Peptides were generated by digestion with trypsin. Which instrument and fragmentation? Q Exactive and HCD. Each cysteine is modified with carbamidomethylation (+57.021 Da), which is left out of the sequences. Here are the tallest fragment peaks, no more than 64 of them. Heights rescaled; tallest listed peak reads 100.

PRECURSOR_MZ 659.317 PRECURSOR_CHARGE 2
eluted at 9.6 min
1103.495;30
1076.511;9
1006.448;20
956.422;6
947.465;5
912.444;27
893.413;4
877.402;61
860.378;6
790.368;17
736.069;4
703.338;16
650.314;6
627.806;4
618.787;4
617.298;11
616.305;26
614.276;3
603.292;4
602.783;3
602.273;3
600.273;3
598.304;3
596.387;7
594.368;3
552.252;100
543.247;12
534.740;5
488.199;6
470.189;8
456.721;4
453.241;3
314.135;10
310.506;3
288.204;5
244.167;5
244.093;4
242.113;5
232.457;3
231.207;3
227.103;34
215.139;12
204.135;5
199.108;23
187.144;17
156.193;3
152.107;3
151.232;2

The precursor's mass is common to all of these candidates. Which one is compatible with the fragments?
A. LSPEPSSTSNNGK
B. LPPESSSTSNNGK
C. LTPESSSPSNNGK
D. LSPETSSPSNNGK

(C)
Compare the matched b and y ions: 2 for A, 2 for B, 9 for C and 5 for D.

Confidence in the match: high, 99%
Fragment assignments: a2 = 187.144; internal-TP = 199.108; y2 = 204.135; b2 = 215.139; internal-PE = 227.103; internal-PES = 314.135; internal-PESSS = 488.199; y11-H2O 2+ = 543.247; y11 2+ = 552.252; y6 = 616.305; prec-H2O 2+ = 650.314; y7 = 703.338; y8 = 790.368; y9-NH3 = 860.378; y9 = 877.402; y10 = 1006.448; y11 = 1103.495